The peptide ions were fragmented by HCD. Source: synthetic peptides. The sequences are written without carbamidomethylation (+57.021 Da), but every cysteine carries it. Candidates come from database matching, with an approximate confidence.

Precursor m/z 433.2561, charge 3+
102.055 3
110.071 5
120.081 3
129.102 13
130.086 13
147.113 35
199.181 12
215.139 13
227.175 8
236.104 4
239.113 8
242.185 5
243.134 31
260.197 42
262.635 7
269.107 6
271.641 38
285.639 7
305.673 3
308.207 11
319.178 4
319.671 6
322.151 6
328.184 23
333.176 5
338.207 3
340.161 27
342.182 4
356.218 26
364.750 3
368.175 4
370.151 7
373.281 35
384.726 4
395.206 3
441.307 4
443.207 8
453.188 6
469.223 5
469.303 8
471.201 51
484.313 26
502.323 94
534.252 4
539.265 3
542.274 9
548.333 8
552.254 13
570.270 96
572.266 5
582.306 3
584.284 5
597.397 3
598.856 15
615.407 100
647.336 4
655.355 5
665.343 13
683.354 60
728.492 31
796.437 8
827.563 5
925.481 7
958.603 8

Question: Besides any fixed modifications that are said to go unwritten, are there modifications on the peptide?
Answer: No modification to report.

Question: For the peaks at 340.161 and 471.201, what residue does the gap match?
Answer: It works out to 131.040, which fits methionine (M) (residue mass 131.040).

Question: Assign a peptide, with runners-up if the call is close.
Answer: TTHMVLLEIIK - 0.99

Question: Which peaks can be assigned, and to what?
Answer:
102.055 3 imm E
110.071 5 imm H
120.081 3 ?
129.102 13 y1-H2O
130.086 13 y1-NH3
147.113 35 y1
199.181 12 internal LL-CO
215.139 13 internal LE-CO
227.175 8 internal LL
236.104 4 b4^2
239.113 8 internal TH
242.185 5 y2-H2O
243.134 31 internal LE
260.197 42 y2
262.635 7 ?
269.107 6 internal HM
271.641 38 ?
285.639 7 b5^2
305.673 3 ?
308.207 11 y5^2
319.178 4 ?
319.671 6 ?
322.151 6 b3-H2O
328.184 23 ?
333.176 5 b6-H2O^2
338.207 3 internal LLE-H2O
340.161 27 b3
342.182 4 b6^2
356.218 26 internal LLE
364.750 3 y6^2
368.175 4 internal HMV
370.151 7 ?
373.281 35 y3
384.726 4 ?
395.206 3 ?
441.307 4 ?
443.207 8 a4
453.188 6 b4-H2O
469.223 5 internal THMV
469.303 8 internal LLEI
471.201 51 b4
484.313 26 y4-H2O
502.323 94 y4
534.252 4 ?
539.265 3 ?
542.274 9 a5
548.333 8 y9^2
552.254 13 b5-H2O
570.270 96 b5
572.266 5 ?
582.306 3 ?
584.284 5 ?
597.397 3 y5-H2O
598.856 15 y10^2
615.407 100 y5
647.336 4 ?
655.355 5 a6
665.343 13 b6-H2O
683.354 60 b6
728.492 31 y6
796.437 8 b7
827.563 5 y7
925.481 7 b8
958.603 8 y8

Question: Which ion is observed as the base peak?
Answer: m/z 615.407, ion y5, the last 5 residues (LEIIK), charge 1+.

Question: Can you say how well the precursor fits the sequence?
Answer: m/z calculated: 433.2565. Resulting error: -0.8 ppm.

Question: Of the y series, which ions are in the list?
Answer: y1, y2, y3, y4, y5, y6, y7, y8, y9 and y10.